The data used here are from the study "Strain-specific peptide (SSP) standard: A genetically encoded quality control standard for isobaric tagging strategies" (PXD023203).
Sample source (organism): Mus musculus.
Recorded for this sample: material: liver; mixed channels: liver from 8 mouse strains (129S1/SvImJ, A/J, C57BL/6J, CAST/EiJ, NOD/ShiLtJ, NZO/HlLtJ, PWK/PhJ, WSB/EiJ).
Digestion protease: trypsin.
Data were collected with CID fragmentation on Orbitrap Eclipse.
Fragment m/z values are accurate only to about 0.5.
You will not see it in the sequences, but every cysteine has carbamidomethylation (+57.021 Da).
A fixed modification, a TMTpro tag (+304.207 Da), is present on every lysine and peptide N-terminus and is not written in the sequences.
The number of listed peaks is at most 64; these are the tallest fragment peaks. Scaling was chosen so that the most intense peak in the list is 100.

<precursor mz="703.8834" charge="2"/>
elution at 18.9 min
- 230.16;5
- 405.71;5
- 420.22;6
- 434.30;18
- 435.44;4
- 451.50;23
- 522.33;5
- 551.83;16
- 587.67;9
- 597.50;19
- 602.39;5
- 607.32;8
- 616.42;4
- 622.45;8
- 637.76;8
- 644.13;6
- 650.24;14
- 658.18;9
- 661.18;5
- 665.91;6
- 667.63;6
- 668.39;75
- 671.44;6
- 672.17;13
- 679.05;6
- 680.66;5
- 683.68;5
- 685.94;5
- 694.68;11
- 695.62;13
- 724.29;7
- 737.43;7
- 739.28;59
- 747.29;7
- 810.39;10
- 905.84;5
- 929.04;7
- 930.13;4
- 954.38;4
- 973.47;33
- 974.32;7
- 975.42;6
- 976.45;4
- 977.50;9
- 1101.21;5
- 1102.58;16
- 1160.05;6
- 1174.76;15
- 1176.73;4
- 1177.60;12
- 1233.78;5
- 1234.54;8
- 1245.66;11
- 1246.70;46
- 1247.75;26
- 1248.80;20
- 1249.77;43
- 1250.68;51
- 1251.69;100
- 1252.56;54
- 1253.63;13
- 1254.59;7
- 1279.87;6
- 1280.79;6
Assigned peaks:
668.39  y3 or b3
739.28  y4
973.47  y6
451.50  y1
597.50  b2
434.30  b1
650.24  b3-H2O or y3-H2O
694.68  prec-H2O²⁺
810.39  y5
974.32  y6 M+1
405.71  y5²⁺
435.44  b1 M+1
Putative peptide: EYAAGCK, 0.95
Mods: only the fixed ones; Chemical formula: C49[13C]14H101N11[15N]4O18S; Calculated mass: 1405.7521 Da; Backbone bonds with an ion: 4 of 6; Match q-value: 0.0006; Residues whose order the peaks leave open: A4-C6